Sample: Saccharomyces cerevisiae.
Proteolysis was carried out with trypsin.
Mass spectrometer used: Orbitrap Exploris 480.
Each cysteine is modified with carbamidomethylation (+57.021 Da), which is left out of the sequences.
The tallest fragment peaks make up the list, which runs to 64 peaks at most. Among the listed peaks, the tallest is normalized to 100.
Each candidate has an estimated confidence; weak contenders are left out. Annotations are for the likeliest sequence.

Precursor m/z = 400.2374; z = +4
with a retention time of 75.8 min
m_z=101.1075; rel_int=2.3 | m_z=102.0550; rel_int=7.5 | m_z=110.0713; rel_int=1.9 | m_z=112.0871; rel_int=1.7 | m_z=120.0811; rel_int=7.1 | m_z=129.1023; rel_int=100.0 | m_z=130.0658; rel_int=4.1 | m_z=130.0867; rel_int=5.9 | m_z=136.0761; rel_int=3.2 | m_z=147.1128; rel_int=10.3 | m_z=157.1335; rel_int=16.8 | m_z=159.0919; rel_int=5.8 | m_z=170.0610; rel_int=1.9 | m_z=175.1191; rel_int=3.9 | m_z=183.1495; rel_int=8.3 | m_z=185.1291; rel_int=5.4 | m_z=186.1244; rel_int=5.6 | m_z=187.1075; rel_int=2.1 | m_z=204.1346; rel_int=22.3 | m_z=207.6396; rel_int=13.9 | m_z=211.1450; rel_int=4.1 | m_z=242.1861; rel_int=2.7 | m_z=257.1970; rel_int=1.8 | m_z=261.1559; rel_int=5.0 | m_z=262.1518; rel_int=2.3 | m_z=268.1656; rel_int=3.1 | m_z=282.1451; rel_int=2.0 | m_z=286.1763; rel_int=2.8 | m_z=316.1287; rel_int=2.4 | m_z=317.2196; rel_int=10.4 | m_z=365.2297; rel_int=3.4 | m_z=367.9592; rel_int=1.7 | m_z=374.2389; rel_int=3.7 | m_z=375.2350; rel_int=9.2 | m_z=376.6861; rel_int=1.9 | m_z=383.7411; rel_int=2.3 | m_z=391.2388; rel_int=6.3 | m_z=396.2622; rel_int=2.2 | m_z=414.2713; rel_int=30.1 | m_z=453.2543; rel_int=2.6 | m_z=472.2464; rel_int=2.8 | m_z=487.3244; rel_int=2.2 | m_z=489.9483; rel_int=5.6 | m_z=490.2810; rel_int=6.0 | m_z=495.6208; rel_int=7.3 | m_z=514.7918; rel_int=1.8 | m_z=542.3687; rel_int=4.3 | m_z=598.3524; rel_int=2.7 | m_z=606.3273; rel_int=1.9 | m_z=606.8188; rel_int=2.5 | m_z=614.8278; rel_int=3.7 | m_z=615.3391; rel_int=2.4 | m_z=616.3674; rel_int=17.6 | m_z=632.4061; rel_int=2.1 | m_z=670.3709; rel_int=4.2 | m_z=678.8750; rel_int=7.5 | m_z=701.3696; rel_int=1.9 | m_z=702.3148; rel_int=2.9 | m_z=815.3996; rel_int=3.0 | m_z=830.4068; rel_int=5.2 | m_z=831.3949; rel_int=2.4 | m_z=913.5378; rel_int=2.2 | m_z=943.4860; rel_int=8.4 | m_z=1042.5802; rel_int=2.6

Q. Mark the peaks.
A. 147.1128: y1 | 204.1346: y2 | 317.2196: y3 | 414.2713: y4 | 207.6396: y4(2+) | 542.3687: y5 | 913.5378: y8 | 1042.5802: y9 | 614.8278: y10(2+) | 678.8750: y11(2+) | 495.6208: y12(3+) | 242.1861: b2 | 186.1244: b4(3+) | 943.4860: b7 | 472.2464: b7(2+) | 129.1023: y1-H2O | 130.0867: y1-NH3 | 187.1075: y2-NH3 | 396.2622: y4-H2O | 383.7411: y7-H2O(2+) | 606.3273: y10-NH3(2+) | 670.3709: y11-NH3(2+) | 268.1656: int. PLG | 101.1075: Imm-K | 102.0550: Imm-E | 159.0919: Imm-W

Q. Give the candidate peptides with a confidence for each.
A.
  IKKWEEELKPLGK: 0.99

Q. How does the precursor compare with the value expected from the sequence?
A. The computed m/z is 400.2383; the error is therefore -2.1 ppm.